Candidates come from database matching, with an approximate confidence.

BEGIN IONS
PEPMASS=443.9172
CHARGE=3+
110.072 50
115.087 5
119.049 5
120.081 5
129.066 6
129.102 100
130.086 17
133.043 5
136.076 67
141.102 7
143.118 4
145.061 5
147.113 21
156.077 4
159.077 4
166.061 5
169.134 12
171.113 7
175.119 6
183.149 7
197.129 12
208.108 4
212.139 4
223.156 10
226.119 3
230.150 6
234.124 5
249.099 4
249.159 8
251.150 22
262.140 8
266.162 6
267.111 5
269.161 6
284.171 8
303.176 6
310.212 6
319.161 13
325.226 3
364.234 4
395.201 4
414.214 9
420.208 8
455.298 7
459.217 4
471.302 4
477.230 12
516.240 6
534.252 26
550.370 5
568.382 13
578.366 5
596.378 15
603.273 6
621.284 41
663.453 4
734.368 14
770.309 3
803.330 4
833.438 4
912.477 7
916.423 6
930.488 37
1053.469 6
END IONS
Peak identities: 147.113 y1, 262.140 y2, 319.161 y3, 420.208 y4, 477.230 y5, 534.252 y6, 621.284 y7, 734.368 y8, 833.438 y9, 930.488 y10, 171.113 b2, 249.159 b5²⁺, 596.378 b6, 129.102 y1-H2O, 130.086 y1-NH3, 459.217 y5-H2O, 516.240 y6-H2O, 603.273 y7-H2O, 912.477 y10-H2O, 578.366 b6-H2O, 143.118 a2, 568.382 a6, 310.212 int PVL, 325.226 int KPV
Assignment: IGTKPVLSGGTGDK [99%]
Modifications: none
Formula: C57H100N16O20
Calculated mass: 1328.7300 Da
Explained intensity: 52%
Bond coverage: 11 of 13
Precursor neutral mass: 1328.730 Da

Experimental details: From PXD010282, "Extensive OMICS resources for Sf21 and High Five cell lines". Species in the dataset: Spodoptera frugiperda and Trichoplusia ni. Conditions of this sample: strain: Sf21; material: cells; extract: tryptic peptides, high pH reversed-phase prefractionated; method: MaxQuant Andromeda peak list, HCD FTMS. The protein sample was treated with trypsin for digestion. Peaks come from MaxQuant's processed lists, in which most multiply charged fragments are given as 1+.